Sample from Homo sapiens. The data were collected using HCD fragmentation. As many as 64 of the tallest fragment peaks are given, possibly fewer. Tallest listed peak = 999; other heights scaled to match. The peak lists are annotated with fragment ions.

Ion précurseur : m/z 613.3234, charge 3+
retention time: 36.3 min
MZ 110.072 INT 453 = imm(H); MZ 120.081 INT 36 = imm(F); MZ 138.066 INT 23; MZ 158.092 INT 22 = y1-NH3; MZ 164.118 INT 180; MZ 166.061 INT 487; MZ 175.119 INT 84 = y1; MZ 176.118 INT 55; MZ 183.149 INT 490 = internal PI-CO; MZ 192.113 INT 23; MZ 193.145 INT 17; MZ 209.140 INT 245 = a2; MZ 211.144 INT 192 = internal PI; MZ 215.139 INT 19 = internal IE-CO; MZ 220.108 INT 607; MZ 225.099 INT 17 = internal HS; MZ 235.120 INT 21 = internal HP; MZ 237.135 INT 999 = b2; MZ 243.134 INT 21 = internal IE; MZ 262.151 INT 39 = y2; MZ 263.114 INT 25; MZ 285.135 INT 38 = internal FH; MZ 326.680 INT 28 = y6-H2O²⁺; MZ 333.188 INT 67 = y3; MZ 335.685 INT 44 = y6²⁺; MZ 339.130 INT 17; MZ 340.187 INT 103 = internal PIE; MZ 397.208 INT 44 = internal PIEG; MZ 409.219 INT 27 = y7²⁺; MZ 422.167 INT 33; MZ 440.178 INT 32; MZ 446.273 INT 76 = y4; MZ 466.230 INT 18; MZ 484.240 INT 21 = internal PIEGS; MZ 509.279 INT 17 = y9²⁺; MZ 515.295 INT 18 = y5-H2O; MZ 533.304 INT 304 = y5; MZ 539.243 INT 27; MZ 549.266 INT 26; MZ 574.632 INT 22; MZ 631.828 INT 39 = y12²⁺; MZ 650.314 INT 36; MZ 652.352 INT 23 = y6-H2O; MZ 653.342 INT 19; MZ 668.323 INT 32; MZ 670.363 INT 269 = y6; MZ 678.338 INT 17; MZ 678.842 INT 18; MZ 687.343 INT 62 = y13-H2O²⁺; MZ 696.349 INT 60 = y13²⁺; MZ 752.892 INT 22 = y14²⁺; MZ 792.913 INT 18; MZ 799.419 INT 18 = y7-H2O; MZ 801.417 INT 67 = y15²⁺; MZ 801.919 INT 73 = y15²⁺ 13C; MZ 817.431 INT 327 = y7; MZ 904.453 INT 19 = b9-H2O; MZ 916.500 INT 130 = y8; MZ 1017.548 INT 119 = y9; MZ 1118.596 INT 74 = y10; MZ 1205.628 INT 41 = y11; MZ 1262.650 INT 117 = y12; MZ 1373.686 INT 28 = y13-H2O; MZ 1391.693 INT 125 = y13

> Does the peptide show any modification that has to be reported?
No.

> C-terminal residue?
Arginine (R).

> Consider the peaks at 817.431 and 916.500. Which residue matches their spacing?
The gap is 99.069, which matches valine (V), residue mass 99.068.

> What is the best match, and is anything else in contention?
* VHPIEGSTTVFHSLASR, very high, 99%

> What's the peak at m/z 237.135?
The m/z 237.135 peak is b2, meaning the first 2 residues (VH), charge 1+.